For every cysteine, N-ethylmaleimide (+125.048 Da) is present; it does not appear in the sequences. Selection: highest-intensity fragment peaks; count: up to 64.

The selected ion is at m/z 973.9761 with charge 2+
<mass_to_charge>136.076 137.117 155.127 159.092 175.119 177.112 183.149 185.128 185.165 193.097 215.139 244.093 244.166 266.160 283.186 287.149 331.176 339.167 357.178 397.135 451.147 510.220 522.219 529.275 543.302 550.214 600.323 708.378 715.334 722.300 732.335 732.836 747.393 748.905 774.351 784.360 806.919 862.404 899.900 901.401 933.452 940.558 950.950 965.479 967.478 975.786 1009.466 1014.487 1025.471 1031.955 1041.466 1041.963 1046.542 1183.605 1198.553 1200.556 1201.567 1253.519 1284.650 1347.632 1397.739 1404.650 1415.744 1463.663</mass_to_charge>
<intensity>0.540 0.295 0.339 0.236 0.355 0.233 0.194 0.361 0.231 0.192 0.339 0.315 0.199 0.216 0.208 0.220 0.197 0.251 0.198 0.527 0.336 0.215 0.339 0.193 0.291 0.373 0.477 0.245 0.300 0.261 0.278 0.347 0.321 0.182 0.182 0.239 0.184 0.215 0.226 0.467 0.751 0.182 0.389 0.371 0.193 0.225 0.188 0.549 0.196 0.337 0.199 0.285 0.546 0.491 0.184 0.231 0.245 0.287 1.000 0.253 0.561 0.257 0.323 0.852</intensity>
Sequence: GYDDVITHLGEFGPYQK[+8.0142] (confidence 0.99)
Elemental formula: C83[13C]6H127N19[15N]2O28 | Monoisotopic mass: 1945.9301 Da | Protein: Organic cation transporter protein (Orct, Q9VCA2) | Protein positions: 2-18 | Protein's organism: Drosophila melanogaster | Neutral mass: 1945.938 Da | Order not shown by the fragments: G1-D4, G10-E11, P14-Y15
Fragment assignments:
- y11, 1284.650
- y8, 933.452
- y12, 1397.739
- b9, 1014.487
- y9, 1046.542
- imm. Y, 136.076
- y10, 1183.605
- y5, 600.323
- b8, 901.401
- b5, 550.214
- a5, 522.219
- y1, 155.127
- int. IT, 215.139
- b4, 451.147
- y6, 747.393
- y1-H2O, 137.117
- y4, 543.302
- b13, 1404.650
- b12, 1347.632
- b11 iso1, 1201.567
- b11, 1200.556
- y2-NH3, 266.160
- y2, 283.186
- a2, 193.097
- y13(2+), 748.905

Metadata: This one is from Drosophila melanogaster. Recorded for this sample: strain: S2R+; material: cells; silac mix: Hakai knockdown (heavy) vs lacZ control knockdown (light), forward. Proteins were proteolysed with trypsin. Which instrument and fragmentation? Q Exactive Plus and HCD.